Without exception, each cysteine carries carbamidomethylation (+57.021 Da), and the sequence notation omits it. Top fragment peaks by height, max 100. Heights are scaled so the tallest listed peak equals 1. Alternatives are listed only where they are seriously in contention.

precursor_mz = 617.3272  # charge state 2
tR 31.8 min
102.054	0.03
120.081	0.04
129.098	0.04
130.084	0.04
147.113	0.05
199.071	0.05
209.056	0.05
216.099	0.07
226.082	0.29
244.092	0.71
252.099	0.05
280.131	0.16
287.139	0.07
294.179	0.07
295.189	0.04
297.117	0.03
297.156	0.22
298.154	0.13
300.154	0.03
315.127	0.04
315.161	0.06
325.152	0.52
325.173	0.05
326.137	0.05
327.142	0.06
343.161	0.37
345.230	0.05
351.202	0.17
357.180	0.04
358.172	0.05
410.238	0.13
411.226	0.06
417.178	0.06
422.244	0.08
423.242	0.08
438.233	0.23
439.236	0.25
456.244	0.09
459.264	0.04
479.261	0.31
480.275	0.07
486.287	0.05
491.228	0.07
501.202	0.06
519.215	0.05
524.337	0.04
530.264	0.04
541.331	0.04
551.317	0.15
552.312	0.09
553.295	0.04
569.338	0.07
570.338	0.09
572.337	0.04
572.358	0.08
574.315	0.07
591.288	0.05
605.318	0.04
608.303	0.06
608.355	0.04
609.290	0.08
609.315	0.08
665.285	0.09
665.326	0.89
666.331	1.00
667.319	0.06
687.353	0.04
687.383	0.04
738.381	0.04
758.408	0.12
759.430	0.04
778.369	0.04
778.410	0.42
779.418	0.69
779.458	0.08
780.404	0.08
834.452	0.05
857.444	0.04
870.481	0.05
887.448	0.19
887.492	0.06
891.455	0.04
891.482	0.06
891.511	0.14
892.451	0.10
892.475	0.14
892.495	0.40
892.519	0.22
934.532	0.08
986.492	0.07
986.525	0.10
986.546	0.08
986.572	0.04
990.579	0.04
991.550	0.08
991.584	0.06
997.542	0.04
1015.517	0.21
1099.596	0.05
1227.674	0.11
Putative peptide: ENVLIGEGAGFK, probability 99%
Mods: none
Formula: C55H88N14O18
Monoisotopic mass: 1232.6401 Da
Precursor error: -0.2 ppm
Explained intensity: 39%
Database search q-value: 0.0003
Residues whose order the peaks leave open: E1-N2
Explained peaks: 102.054: a1 | 120.081: imm(F) | 130.084: y1-17 | 147.113: y1 | 216.099: a2 | 226.082: b2-18 | 244.092: b2 | 294.179: y2 | 300.154: internal IGE | 315.127: internal GEGA | 315.161: a3 | 325.152: b3-18 | 326.137: b3-17 | 343.161: b3 | 351.202: y3 | 422.244: y4 | 438.233: b4-18 | 456.244: b4 | 479.261: y5 | 551.317: b5-18 | 608.303: y6 | 609.315: b6-17 | 665.326: y7 | 778.410: y8 | 891.482: y9

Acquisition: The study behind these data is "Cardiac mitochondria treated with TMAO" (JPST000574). Organism of origin: Mus musculus. The study asks whether trimethylamine N-oxide (TMAO), elevated when brown adipose tissue fails in heart failure, impairs cardiac mitochondria. Cardiac mitochondrial fractions from wild-type mice infused with TMAO or PBS were separated by SDS-PAGE; each lane was cut into 7 gel sections and each section digested and injected in duplicate. Sample conditions: run type: fraction series; material: cardiac mitochondria; extract: SDS-PAGE in-gel tryptic digest. Digest: trypsin. Spectrometer: TripleTOF 5600.